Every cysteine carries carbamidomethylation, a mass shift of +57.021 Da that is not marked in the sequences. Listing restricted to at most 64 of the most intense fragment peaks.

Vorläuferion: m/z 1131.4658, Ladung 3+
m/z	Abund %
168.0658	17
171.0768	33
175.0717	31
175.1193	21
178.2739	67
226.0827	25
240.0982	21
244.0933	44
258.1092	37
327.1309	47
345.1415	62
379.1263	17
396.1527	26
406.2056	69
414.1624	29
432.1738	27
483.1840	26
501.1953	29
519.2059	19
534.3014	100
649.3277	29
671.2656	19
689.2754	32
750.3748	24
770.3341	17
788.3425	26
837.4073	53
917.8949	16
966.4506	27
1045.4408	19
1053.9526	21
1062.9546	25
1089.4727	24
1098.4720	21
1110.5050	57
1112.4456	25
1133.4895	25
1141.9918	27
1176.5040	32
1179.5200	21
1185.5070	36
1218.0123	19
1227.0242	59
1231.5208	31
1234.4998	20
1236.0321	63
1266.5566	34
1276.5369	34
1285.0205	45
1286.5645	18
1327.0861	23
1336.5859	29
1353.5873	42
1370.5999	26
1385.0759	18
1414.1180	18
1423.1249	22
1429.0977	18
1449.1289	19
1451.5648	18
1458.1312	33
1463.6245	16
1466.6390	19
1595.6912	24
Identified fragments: y1 175.12 | y4 406.21 | y5 534.30 | y6 649.33 | y7 750.37 | y8 837.41 | y9 966.45 | y11 1110.51 | y14 1451.56 | y24^2 1234.50 | y25^2 1285.02 | y27^2 1385.08 | b2 175.07 | y12-H3PO4 1179.52 | y13-H3PO4 1266.56 | y14-H3PO4 1353.59 | y16-H3PO4 1595.69 | y21-H3PO4^2 1062.95 | y22-H3PO4^2 1098.47 | y23-H3PO4^2 1141.99 | y24-H3PO4^2 1185.51 | y25-H3PO4^2 1236.03 | y29-H3PO4^2 1423.12 | y30-H3PO4^2 1466.64 | b3-H2O 244.09 | b4-H2O 345.14 | b5-H2O 432.17 | b6-H2O 519.21 | EQ-H2O internal 240.10 | EQ internal 258.11
Candidate sequences: {"SSSTSSSTVTSSAGSEQQNQSSS[Phospho]GSESTDKGSSR": "70%", "SSSTSSSTVTSSAGSEQQNQSSSGS[Phospho]ESTDKGSSR": "25%"}
These differ only in where the modification sits.
Measured neutral mass: 3391.376 Da

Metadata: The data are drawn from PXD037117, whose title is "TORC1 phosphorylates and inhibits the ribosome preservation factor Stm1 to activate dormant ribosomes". Organisms in this study: Saccharomyces cerevisiae and Homo sapiens. The sample: extract: phosphopeptides (Fe(III)-IMAC enrichment). The instrument used was Orbitrap Fusion Lumos.